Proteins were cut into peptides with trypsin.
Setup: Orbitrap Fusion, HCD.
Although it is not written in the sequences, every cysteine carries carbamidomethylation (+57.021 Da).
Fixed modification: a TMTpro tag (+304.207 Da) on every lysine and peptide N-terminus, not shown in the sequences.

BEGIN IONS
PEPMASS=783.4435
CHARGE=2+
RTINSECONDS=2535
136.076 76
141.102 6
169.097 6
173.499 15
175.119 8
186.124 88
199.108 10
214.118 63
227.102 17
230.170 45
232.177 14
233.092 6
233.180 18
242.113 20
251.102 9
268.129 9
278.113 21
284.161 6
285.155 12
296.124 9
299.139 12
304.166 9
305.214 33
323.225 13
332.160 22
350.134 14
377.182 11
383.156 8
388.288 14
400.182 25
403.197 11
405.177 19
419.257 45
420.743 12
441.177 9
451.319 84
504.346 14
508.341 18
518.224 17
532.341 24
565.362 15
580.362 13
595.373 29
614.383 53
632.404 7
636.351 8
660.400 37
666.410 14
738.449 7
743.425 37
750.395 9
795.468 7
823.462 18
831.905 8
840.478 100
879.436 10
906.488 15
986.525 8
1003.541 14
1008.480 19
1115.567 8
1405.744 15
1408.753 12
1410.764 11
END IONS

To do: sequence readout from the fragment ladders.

The neutral mass calculated from the precursor m/z 783.4435 and charge 2+ is 1564.872 Da.

With water plus a proton (19.018) as the starting point, the y ladder from the C-terminus reads:
y1 451.319: +432.301 = K(+304.21)
y2 580.362: +129.043 = E
y3 743.425: +163.063 = Y
y4 906.488: +163.063 = Y
Taking the last y ion from MH+ leaves 659.39 = residues not identified by this step

b series, N-terminal end first, starting from the mass of a proton (1.007):
b1 419.257: +418.250 = N with the terminal +304.21
b2 532.341: +113.084 = L/I
b3 660.400: +128.059 = Q
b4 823.462: +163.062 = Y
b5 986.525: +163.063 = Y
b6 1115.567: +129.042 = E
Remaining mass between the last b ion and MH+ - H2O: 432.30 = K(+304.21)

The spectrum matches NIQYYEK, whose calculated mass is 1564.875 Da. The steps do not tell L from I, so the letters chosen there are not shown by the ladders.

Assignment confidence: very strong, 99%
What each peak is: 451.319 -> y1+; 580.362 -> y2+; 743.425 -> y3+; 906.488 -> y4+; 419.257 -> b1+; 532.341 -> b2+; 660.400 -> b3+; 823.462 -> b4+; 986.525 -> b5+; 1115.567 -> b6+; 504.346 -> a2+; 632.404 -> a3+; 795.468 -> a4+; 136.076 -> imm Y; 305.214 -> intact tag